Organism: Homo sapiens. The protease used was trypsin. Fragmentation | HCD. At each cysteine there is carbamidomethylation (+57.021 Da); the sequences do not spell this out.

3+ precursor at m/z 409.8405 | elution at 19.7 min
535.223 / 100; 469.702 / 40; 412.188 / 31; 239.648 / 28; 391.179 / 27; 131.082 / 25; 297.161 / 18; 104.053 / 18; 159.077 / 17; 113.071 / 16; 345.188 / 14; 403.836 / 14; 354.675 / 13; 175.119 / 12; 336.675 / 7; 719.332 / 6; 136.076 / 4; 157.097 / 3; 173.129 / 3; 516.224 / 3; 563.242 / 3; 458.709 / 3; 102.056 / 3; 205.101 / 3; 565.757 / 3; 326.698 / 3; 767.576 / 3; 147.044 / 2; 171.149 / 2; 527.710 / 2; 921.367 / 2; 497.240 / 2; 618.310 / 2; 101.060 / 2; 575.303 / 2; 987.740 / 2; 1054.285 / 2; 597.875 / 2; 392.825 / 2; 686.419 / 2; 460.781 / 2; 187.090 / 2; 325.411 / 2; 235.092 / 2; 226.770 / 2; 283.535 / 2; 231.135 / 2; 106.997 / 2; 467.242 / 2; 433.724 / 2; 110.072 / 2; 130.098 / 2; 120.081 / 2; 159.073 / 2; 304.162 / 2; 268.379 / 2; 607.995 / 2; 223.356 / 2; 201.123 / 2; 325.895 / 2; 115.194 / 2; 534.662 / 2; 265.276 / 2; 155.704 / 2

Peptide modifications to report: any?
No, there is none to report.

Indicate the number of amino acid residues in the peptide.
Residues: 10.

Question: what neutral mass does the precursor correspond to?
Result 1226.500 Da; calc: (m/z − 1.00728) × 3.

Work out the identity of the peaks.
[(175.119, "y1"), (239.648, "y3^2"), (297.161, "y4^2"), (354.675, "y5^2"), (412.188, "y6^2"), (469.702, "y7^2"), (535.223, "y8^2"), (159.077, "b2"), (231.135, "y3-17^2"), (575.303, "y4-18"), (921.367, "y7-17"), (131.082, "a2"), (403.836, "parent-18^3"), (104.053, "Imm-M"), (120.081, "Imm-F")]

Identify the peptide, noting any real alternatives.
GTMDDDDFRR
ID confidence: 99%